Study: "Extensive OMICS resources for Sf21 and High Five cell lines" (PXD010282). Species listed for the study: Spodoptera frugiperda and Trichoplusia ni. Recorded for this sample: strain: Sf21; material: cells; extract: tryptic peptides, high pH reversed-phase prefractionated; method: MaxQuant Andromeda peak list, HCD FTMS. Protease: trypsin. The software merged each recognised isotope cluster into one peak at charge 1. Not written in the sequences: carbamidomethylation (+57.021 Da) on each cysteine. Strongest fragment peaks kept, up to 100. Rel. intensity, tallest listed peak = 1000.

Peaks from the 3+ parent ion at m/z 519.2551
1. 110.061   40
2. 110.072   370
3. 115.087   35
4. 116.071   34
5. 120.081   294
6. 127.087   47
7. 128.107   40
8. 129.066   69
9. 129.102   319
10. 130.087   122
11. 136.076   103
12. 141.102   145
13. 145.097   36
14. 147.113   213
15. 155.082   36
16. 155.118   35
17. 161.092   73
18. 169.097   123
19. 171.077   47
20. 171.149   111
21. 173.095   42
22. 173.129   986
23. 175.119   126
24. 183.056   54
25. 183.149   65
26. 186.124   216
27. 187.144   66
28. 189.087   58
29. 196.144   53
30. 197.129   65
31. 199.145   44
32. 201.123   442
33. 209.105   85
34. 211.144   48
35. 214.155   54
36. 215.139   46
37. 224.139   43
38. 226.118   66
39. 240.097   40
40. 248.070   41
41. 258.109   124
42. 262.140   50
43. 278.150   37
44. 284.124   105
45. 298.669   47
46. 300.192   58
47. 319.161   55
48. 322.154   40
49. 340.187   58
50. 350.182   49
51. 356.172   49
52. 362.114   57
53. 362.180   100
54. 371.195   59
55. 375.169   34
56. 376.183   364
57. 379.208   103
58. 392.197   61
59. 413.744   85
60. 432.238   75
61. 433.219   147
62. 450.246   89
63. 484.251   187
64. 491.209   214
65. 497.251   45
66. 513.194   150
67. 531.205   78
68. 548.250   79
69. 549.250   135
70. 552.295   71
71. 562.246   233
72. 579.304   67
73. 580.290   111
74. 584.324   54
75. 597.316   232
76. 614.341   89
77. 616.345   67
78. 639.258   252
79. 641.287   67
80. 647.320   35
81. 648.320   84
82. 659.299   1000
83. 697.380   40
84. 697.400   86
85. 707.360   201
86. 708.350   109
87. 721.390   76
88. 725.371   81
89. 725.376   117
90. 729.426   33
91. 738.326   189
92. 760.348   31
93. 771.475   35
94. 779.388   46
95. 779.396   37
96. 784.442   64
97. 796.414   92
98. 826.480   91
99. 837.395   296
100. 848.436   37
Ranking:
  QIHAFQATPADGGDK | firm
PTMs: none
Chemical formula: C67H102N20O23
Mass error: +0.5 ppm
Matched intensity: 45%
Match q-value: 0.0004
Residues whose order the peaks leave open: Q1-H3
Peaks accounted for:
147.113: y1
262.140: y2
319.161: y3
376.183: y4
491.209: y5
562.246: y6
659.299: y7
760.348: y8
379.208: b3
450.246: b4
597.316: b5
725.371: b6
796.414: b7
129.102: y1-H2O
130.087: y1-NH3
641.287: y7-H2O
224.139: b2-H2O
362.180: b3-NH3
432.238: b4-H2O
433.219: b4-NH3
579.304: b5-H2O
580.290: b5-NH3
707.360: b6-H2O
708.350: b6-NH3
779.388: b7-NH3
214.155: a2
697.380: a6
284.124: internal-PAD
356.172: internal-HAF
513.194: internal-PADGGD
110.072: imm. H
120.081: imm. F